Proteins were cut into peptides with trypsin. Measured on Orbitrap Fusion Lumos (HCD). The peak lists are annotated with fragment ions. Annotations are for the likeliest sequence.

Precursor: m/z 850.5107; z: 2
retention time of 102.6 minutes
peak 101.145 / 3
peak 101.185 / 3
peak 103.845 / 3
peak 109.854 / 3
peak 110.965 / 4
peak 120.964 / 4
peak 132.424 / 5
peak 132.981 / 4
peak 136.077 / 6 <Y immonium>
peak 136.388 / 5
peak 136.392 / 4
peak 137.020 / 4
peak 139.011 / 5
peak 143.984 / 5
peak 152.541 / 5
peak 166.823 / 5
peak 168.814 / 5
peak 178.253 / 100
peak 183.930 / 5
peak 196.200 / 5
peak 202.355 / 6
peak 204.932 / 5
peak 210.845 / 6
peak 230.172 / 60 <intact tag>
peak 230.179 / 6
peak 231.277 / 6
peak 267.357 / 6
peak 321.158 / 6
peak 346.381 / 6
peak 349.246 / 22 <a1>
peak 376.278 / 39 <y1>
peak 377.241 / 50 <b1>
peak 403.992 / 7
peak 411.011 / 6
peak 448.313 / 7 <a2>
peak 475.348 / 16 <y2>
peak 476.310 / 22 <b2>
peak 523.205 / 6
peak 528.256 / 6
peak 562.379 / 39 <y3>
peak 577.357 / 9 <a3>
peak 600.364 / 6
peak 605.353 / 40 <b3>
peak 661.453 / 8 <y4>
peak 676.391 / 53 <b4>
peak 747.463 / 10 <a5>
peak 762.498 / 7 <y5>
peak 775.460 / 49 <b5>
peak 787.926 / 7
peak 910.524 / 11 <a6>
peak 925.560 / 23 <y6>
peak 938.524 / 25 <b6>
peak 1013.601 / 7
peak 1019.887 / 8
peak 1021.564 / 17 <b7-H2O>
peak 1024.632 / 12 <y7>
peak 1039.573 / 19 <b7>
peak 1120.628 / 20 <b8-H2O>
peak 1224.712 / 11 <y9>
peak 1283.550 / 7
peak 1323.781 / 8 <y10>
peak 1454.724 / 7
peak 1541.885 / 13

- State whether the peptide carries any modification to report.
  Yes. To be listed: a TMT 6/10/11-plex tag on the N-terminus and a TMT 6/10/11-plex tag on K11.

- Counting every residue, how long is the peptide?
  A total of 11 residues.

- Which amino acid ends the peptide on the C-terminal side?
  That is lysine (K).

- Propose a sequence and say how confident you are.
  (tmt)-FVEAVYTVSVK(tmt)
Chance of being right: 0.99

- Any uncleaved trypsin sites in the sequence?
  Missed cleavages: none.